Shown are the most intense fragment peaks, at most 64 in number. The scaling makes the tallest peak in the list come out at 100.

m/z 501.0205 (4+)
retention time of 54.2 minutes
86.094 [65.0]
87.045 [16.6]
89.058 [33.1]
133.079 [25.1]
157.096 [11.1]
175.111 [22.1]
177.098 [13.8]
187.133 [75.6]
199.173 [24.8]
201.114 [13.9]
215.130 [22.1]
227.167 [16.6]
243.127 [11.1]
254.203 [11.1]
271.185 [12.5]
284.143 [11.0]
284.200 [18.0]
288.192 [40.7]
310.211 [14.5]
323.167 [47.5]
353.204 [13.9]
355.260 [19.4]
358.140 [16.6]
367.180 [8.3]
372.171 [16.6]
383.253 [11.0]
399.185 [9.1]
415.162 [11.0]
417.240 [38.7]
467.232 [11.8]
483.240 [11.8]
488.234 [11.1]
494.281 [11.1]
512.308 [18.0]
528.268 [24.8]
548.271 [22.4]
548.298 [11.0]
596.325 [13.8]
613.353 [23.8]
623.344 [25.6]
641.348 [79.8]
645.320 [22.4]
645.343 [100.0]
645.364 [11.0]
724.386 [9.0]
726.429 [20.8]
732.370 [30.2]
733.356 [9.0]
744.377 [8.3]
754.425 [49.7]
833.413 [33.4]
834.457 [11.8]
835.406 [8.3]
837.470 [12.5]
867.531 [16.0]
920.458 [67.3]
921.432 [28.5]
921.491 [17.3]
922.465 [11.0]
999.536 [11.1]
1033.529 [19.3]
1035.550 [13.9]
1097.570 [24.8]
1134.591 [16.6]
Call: ILGVEEIITLSTSPMELR (99%)
Calculated monoisotopic mass: 2000.0864 Da; Error: -16.7 ppm; Source protein: Urease accessory protein UreF (ureF, A0A6F8EFB2); Location: 106-123; Species: Helicobacter pylori; Order taken from the database: I1-G3, V4-E5, P14-M15, E16-R18
Fragment assignments: 86.094 [L/I immonium], 157.096 [internal-GV], 284.200 [b3], 323.167 [y5++], 358.140 [internal-PME], 417.240 [y3], 512.308 [b5], 613.353 [a6], 623.344 [b6-H2O], 641.348 [b6], 645.343 [y5], 732.370 [y6], 754.425 [b7], 833.413 [y7], 867.531 [b8], 920.458 [y8], 1033.529 [y9], 1134.591 [y10]

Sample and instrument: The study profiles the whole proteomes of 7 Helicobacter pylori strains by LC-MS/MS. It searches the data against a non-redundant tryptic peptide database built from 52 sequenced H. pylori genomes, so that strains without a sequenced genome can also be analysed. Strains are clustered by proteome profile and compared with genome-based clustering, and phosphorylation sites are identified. Sample conditions: organism: Helicobacter pylori. Enzymatic digestion was performed using trypsin.